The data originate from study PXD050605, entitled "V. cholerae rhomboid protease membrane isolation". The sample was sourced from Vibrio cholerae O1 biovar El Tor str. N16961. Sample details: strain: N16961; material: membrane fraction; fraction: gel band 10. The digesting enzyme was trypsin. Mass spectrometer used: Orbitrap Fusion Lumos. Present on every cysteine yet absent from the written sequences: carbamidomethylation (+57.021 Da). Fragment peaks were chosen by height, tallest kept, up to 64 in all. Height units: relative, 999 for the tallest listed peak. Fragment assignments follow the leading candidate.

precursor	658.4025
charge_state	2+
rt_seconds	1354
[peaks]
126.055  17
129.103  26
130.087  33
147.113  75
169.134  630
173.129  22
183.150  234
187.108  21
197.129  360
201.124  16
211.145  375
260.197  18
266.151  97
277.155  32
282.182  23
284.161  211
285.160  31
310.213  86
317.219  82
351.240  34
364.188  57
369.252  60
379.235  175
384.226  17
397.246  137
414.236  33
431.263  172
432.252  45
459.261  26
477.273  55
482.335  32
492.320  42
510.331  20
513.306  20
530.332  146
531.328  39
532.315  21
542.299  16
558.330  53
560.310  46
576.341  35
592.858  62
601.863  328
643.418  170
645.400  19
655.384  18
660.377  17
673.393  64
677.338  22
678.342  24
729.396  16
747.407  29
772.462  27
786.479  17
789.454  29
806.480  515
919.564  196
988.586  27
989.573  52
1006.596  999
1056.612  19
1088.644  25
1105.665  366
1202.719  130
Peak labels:
mz,ion
147.113,y1
260.197,y2
317.219,y3
431.263,y4
530.332,y5
643.418,y6
806.480,y7
919.564,y8
1006.596,y9
1105.665,y10
1202.719,y11
601.863,y11++
211.145,b2
310.213,b3
397.246,b4
510.331,b5
673.393,b6
786.479,b7
1056.612,b10
129.103,y1-H2O
130.087,y1-NH3
414.236,y4-NH3
513.306,y5-NH3
789.454,y7-NH3
988.586,y9-H2O
989.573,y9-NH3
1088.644,y10-NH3
592.858,y11-H2O++
379.235,b4-H2O
492.320,b5-H2O
655.384,b6-H2O
183.150,a2
369.252,a4
482.335,a5
645.400,a6
169.134,internal PV-CO
173.129,internal SI-CO
187.108,internal VS
197.129,internal PV
201.124,internal SI
266.151,internal PVS-H2O
277.155,internal IY
284.161,internal PVS
364.188,internal SIY
384.226,internal LVNG
477.273,internal SIYL
560.310,internal PVSIY
Match: IPVSIYLVNGIK
P(correct): 0.99
Not ruled out: none found
Elemental formula: C63H106N14O16 | Theoretical neutral mass: 1314.7911 Da | Precursor error: -0.5 ppm | Cleavages seen: 11 of 11 | Organism: Vibrio cholerae | Measured neutral mass: 1314.790 Da | Order taken from the database: none